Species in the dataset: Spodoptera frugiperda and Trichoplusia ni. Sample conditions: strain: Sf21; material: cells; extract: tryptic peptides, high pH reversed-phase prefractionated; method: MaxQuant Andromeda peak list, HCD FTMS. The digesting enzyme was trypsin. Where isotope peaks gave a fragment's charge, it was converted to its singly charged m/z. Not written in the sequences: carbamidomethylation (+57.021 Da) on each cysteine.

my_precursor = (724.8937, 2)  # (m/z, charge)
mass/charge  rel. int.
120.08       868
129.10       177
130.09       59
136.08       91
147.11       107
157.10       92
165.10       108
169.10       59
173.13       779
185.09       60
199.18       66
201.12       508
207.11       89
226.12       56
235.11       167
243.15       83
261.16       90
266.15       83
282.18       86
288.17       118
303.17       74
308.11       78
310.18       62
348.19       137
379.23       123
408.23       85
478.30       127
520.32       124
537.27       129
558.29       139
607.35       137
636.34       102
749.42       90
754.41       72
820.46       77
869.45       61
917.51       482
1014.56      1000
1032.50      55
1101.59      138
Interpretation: SLFSPPALVEFNK, near certain
Modifications: none
Calculated monoisotopic mass: 1447.7711 Da
Precursor mass error: +1.2 ppm
Explained intensity: 83%
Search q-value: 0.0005
Observed mass: 1447.773 Da
Residues the ladder does not order: S1-L2
Peak assignments: 147.11 -> y1 +K | 261.16 -> y2 +N | 408.23 -> y3 +F | 537.27 -> y4 +E | 636.34 -> y5 +V | 749.42 -> y6 +L | 820.46 -> y7 +A | 917.51 -> y8 +P | 1014.56 -> y9 +P | 1101.59 -> y10 +S | 201.12 -> b2 +SL | 348.19 -> b3 +F | 129.10 -> y1-H2O | 130.09 -> y1-NH3 | 173.13 -> a2 | 157.10 -> int(SP-CO) | 169.10 -> int(PA) | 185.09 -> int(SP) | 207.11 -> int(FS-CO) | 235.11 -> int(FS) | 266.15 -> int(PPA) | 282.18 -> int(PAL) | 379.23 -> int(PPAL) | 478.30 -> int(PPALV) | 607.35 -> int(PPALVE) | 120.08 -> imm F